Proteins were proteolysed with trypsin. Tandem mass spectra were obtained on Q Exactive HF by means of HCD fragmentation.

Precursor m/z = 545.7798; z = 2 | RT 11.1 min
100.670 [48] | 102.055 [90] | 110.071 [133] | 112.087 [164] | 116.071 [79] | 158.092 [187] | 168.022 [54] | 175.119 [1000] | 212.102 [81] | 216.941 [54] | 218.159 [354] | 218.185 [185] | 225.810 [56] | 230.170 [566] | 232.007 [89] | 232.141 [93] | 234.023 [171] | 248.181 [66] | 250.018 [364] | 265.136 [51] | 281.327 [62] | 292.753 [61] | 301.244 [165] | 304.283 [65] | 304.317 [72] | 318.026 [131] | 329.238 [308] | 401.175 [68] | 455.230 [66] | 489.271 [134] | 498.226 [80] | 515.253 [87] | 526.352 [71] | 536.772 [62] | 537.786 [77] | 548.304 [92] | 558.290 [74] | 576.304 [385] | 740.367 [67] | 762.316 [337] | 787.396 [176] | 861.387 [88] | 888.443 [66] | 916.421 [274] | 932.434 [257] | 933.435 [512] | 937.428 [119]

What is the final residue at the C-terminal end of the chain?
Arginine [R].

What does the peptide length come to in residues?
Peptide length = 7 residues.

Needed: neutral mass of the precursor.
A neutral mass of 1089.545 Da follows from (m/z − 1.00728) × 2.

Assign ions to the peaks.
102.055 E immonium | 112.087 R-17 immonium | 158.092 y1-17 | 175.119 y1 | 212.102 internal-PN | 230.170 intact tag | 301.244 a1 | 329.238 b1 | 401.175 y3-17 | 489.271 b2 | 498.226 y4-17 | 515.253 y4 | 536.772 precursor-18(2+) | 548.304 a3 | 558.290 b3-18 | 576.304 b3 | 762.316 y6 | 787.396 b5 | 888.443 a6 | 916.421 b6

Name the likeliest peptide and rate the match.
(tmt)-VC(cam)SPNER
Estimated probability: 90%
Alternative assignments: none close